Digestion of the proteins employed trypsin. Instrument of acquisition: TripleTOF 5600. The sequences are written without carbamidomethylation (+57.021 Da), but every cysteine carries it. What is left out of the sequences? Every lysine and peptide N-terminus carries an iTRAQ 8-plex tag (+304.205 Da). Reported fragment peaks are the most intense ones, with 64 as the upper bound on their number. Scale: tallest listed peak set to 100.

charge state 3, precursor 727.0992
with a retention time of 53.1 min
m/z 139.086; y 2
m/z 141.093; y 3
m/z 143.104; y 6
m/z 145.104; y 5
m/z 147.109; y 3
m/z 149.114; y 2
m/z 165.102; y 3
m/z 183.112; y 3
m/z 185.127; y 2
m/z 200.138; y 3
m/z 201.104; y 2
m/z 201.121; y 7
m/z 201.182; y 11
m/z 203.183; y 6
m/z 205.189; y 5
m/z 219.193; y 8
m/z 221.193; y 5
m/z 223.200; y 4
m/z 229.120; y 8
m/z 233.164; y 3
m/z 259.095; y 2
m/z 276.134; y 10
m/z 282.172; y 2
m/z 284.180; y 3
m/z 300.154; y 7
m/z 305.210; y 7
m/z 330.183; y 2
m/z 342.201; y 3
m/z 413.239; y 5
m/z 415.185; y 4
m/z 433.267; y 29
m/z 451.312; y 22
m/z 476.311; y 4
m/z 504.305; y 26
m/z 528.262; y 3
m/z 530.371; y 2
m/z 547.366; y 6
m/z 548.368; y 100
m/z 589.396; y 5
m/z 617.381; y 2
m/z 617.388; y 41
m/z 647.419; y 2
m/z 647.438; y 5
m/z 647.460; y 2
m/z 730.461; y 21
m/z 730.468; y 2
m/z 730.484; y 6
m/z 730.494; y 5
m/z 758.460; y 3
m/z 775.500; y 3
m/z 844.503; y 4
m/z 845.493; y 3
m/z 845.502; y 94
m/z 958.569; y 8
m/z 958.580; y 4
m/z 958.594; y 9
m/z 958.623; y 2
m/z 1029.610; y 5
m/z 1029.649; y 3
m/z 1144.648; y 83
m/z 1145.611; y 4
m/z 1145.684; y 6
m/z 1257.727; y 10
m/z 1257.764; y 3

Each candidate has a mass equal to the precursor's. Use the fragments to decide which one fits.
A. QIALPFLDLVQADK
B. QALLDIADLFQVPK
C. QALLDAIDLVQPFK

B

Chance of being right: 99%
What each peak is:
- 548.37: y2
- 845.50: b5
- 1144.65: b8
- 617.39: b3
- 433.27: b1
- 504.31: b2
- 451.31: y1
- 276.13: internal FQ
- 1257.73: b9
- 958.59: b6
- 300.15: internal DIA
- 305.21: whole tag
- 730.48: b4
- 589.40: a3
- 647.44: y3
- 1029.61: b7
- 413.24: internal ALLD
- 476.31: a2
- 342.20: internal LLD
- 758.46: y4-NH3
- 775.50: y4
- 185.13: internal AL